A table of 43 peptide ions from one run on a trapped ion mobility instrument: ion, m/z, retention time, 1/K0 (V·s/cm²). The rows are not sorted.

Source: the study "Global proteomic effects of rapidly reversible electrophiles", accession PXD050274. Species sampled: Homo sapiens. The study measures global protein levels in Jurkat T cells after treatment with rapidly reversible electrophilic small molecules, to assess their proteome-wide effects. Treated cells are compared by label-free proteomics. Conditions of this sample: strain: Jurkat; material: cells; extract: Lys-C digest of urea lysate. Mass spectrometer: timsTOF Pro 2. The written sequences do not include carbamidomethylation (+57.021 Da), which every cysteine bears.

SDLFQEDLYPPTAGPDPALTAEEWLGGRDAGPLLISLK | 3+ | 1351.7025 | 53.4 min | 1.132
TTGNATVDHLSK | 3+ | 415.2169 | 16.6 min | 0.759
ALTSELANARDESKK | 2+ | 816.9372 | 20.2 min | 1.083
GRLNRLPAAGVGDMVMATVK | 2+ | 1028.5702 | 33.5 min | 1.208
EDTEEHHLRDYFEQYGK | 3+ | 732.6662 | 28.5 min | 0.914
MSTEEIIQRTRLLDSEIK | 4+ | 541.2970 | 35.9 min | 0.798
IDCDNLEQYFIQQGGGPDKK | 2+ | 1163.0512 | 35.6 min | 1.244
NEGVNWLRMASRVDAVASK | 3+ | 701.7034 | 35.1 min | 0.935
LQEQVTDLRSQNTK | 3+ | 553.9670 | 20.4 min | 0.850
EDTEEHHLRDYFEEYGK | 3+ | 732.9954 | 28.8 min | 0.918
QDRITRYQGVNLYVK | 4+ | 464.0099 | 26.0 min | 0.825
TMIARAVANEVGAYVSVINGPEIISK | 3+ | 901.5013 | 45.8 min | 1.152
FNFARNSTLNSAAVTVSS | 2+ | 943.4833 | 32.7 min | 1.135
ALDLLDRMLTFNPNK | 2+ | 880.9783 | 45.0 min | 1.131
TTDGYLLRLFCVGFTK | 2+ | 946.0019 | 46.2 min | 1.203
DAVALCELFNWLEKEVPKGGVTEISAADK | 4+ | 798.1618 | 54.3 min | 0.922
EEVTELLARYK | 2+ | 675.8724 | 32.7 min | 1.004
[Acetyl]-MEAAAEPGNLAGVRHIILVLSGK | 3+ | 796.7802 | 49.2 min | 0.988
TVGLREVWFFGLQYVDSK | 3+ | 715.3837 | 47.9 min | 0.948
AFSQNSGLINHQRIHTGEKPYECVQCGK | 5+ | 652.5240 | 22.4 min | 0.933
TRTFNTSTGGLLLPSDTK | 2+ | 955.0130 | 30.3 min | 1.165
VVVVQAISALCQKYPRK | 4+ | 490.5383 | 32.2 min | 0.786
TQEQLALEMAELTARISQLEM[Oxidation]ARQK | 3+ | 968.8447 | 45.7 min | 1.184
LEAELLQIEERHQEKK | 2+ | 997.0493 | 25.9 min | 1.204
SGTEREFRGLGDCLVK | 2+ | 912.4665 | 26.8 min | 1.148
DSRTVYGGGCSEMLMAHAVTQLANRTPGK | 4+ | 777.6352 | 35.1 min | 1.010
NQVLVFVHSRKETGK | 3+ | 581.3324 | 21.0 min | 0.837
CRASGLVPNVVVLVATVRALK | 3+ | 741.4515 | 46.0 min | 1.026
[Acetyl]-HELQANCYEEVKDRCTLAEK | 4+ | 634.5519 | 25.1 min | 0.892
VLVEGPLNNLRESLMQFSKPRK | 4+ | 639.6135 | 40.3 min | 0.873
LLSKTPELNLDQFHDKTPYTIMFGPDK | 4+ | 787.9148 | 39.2 min | 0.967
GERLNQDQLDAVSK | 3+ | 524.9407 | 21.6 min | 0.774
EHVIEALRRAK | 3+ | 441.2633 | 18.0 min | 0.728
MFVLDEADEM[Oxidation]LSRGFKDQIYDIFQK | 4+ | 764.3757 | 47.0 min | 0.942
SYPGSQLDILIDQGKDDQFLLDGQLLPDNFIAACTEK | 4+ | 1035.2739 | 51.5 min | 1.105
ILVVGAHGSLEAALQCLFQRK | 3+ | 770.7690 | 44.9 min | 1.051
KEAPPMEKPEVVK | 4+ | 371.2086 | 18.4 min | 0.761
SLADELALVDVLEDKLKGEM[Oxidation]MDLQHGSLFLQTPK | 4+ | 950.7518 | 56.6 min | 1.132
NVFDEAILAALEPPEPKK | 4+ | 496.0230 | 46.1 min | 0.750
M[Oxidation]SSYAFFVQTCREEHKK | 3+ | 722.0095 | 24.6 min | 0.953
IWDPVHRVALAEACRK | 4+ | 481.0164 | 27.0 min | 0.807
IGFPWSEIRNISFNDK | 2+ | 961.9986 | 43.3 min | 1.209
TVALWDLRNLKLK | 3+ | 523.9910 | 37.5 min | 0.802